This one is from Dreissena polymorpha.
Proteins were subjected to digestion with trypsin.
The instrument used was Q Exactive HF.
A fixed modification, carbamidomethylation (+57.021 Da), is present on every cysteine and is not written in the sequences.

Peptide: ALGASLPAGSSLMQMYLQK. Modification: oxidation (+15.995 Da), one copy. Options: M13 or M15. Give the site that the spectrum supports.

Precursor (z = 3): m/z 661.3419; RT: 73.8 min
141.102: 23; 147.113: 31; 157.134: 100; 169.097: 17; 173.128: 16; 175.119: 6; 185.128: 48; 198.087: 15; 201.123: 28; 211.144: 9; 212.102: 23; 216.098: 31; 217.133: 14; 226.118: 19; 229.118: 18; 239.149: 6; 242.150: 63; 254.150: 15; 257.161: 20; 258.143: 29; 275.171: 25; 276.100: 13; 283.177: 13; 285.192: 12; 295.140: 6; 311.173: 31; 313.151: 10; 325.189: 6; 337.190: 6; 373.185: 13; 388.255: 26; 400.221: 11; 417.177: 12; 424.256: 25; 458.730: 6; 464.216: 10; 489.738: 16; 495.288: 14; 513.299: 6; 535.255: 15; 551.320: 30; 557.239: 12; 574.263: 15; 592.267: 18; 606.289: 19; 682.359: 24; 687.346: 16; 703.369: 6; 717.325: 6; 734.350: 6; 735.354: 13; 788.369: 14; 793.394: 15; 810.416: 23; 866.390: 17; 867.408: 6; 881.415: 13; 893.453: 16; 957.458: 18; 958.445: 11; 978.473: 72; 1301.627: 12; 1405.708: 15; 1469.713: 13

The modified site is M13, giving ALGASLPAGSSLM(ox)QMYLQK. Putting the modification on M13 matches y5 at 682.359 and y6 at 810.416; putting it on M15 does not.

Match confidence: 99%
Matched peaks: 141.102 int(PA-CO) | 147.113 y1 | 157.134 a2 | 169.097 int(PA) | 173.128 int(SL-CO) | 185.128 b2 | 198.087 int(GAS-H2O) | 201.123 int(SL) | 211.144 int(LP) | 216.098 int(GAS) | 226.118 int(PAG) | 242.150 b3 | 257.161 y2-H2O | 258.143 y2-NH3 | 275.171 y2 | 276.100 int(M(ox)Q) | 313.151 int(PAGS) | 388.255 y3 | 400.221 b5 | 495.288 b6-H2O | 513.299 b6 | 551.320 y4 | 682.359 y5 | 735.354 y13++ | 793.394 y6-NH3 | 810.416 y6 | 893.453 y7-CH4SO | 957.458 y7 | 1301.627 y11 | 1405.708 y13-CH4SO | 1469.713 y13